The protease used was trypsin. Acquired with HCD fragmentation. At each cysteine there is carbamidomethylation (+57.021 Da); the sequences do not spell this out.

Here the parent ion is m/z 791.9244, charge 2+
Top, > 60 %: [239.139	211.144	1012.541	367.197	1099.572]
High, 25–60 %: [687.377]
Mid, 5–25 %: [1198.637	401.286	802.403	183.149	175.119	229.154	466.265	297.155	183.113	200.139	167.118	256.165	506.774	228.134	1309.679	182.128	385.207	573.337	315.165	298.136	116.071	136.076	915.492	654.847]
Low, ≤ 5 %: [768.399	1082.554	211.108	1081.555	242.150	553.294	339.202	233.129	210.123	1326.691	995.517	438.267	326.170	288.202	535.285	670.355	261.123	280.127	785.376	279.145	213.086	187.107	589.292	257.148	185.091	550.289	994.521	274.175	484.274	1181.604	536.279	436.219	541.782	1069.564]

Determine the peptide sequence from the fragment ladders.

The precursor ion at m/z 791.9244 carries charge 2+, so its neutral mass is 1581.834 Da.

y ladder from the C-terminus, baseline water + proton = 19.018:
y1 175.119: +156.101 = R
y2 288.202: +113.083 = L/I
y3 401.286: +113.084 = L/I
y5 573.337: +172.051 = a gap that could be D + G
y6 687.377: +114.040 = N
y7 802.403: +115.026 = D
y8 915.492: +113.089 = L/I
y9 1012.541: +97.049 = P
y10 1099.572: +87.031 = S
y11 1198.637: +99.065 = V
y12 1326.691: +128.054 = Q
Interval from the last y ion to the full peptide (MH+): 256.15 = a gap that could be K + Q

b-ion ladder, read starting at the N-terminus, from a single proton (1.007):
b2 257.148: +256.141 = a gap that could be K + Q
b3 385.207: +128.059 = Q
b4 484.274: +99.067 = V

Combined: {256.141}QVSPLDN{172.051}LLR. These steps give only the mass of each gap. L stands for leucine or isoleucine, which have the same mass.

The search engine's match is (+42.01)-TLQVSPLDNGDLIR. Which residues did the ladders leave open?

256.141 = (+42.01)-TL (calculated 256.142)
172.051 = GD (calculated 172.048)
Peptide mass: 1581.836 Da (calculated).

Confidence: 99%
Fragment matches: {"116.07": "a(1)", "175.12": "y(1)", "183.15": "int. PL-CO", "185.09": "int. SP", "187.11": "int. VS", "200.14": "int. QV-CO", "211.14": "int. PL", "228.13": "int. QV", "229.15": "a(2)", "239.14": "b(2)-H2O", "242.15": "int. LQ", "257.15": "b(2)", "288.20": "y(2)", "297.16": "int. QVS-H2O", "315.17": "int. QVS", "326.17": "int. PLD", "367.20": "b(3)-H2O", "385.21": "b(3)", "401.29": "y(3)", "466.27": "b(4)-H2O", "484.27": "b(4)", "506.77": "y(9)++", "541.78": "y(10)-NH3++", "550.29": "y(10)++", "553.29": "b(5)-H2O", "573.34": "y(5)", "654.85": "y(12)-H2O++", "670.36": "y(6)-NH3", "687.38": "y(6)", "785.38": "y(7)-NH3", "802.40": "y(7)", "915.49": "y(8)", "994.52": "y(9)-H2O", "995.52": "y(9)-NH3", "1012.54": "y(9)", "1081.56": "y(10)-H2O", "1082.55": "y(10)-NH3", "1099.57": "y(10)", "1181.60": "y(11)-NH3", "1198.64": "y(11)", "1309.68": "y(12)-NH3", "1326.69": "y(12)"}